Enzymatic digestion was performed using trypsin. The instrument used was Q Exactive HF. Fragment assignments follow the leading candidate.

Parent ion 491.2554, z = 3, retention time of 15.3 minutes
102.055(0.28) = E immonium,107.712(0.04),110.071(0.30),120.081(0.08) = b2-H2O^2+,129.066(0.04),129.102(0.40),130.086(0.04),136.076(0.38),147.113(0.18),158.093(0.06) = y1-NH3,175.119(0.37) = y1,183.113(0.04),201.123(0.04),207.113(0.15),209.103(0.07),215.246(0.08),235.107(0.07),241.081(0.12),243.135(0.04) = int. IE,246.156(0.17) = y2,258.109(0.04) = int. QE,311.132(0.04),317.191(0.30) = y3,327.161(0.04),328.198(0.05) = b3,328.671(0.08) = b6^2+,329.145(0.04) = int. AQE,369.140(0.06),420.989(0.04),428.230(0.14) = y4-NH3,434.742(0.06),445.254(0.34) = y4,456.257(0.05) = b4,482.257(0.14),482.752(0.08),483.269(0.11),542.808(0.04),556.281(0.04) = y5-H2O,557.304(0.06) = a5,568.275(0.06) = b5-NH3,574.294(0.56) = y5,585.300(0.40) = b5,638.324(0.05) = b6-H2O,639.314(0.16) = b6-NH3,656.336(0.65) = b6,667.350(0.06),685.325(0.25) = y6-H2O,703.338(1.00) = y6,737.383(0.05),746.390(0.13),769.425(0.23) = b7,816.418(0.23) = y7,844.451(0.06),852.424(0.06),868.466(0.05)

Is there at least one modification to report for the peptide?
No modifications to list.

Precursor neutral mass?
1470.744 Da, obtained as 3 × (m/z − 1.00728).

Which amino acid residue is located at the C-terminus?
Arginine (R)

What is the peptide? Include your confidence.
KQAQEAIEEQAAR
How sure: 0.99

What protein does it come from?
Small ribosomal subunit protein uS2 (rpsB, Q0RDQ4), residues 74 to 86.

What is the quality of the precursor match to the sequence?
By calculation the m/z is 491.2548, which means an error of +1.2 ppm.